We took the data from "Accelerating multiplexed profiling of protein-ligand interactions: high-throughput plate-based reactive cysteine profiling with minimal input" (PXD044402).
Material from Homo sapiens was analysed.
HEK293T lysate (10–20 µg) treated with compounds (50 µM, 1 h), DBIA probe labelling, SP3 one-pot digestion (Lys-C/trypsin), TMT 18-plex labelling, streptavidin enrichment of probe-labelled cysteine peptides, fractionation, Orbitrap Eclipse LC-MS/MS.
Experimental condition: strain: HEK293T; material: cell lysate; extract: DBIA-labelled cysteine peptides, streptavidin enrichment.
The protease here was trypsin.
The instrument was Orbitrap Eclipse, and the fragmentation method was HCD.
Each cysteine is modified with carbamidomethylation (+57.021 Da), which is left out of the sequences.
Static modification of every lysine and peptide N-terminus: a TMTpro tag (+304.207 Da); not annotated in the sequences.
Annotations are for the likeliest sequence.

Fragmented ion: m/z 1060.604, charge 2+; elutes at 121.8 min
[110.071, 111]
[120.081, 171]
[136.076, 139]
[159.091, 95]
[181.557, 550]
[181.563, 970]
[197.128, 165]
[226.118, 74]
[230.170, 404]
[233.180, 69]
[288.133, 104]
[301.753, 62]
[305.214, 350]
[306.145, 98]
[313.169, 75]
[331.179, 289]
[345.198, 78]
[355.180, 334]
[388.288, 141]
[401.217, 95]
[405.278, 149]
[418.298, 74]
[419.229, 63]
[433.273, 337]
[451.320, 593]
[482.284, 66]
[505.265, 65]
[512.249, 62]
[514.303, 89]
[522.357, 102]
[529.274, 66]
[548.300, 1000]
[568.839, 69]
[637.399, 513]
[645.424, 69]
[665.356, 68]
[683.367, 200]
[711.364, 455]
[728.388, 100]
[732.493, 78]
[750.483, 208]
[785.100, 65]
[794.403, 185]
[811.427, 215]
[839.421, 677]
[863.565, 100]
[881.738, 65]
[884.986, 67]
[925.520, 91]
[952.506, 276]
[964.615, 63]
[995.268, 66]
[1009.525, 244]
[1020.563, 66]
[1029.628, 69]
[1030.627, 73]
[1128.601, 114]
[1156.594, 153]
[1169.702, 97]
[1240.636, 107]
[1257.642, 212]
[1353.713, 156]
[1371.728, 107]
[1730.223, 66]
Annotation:
451.320  y1
637.399  y2
750.483  y3
863.565  y4
964.615  y5
433.273  b1
548.300  b2
711.364  b3
839.421  b4
952.506  b5
1009.525  b6
1156.594  b7
1257.642  b8
405.278  a1
683.367  a3
811.427  a4
1128.601  a7
288.133  internal GFT-H2O
306.145  internal GFT
419.229  internal LGFT
514.303  internal TLIW
120.081  immonium F
136.076  immonium Y
159.091  immonium W
305.214  cleaved tag
Proposed peptide: QDYQLGFTLIWK
Assignment confidence: very high
Chemical formula: C89[13C]14H156N18[15N]4O25 | Share of listed intensity explained: 55% | Protein match: Aminoacyl tRNA synthase complex-interacting multifunctional protein 2 (AIMP2, Q13155) | Position in protein: 179-190 | Precursor neutral mass: 2119.193 Da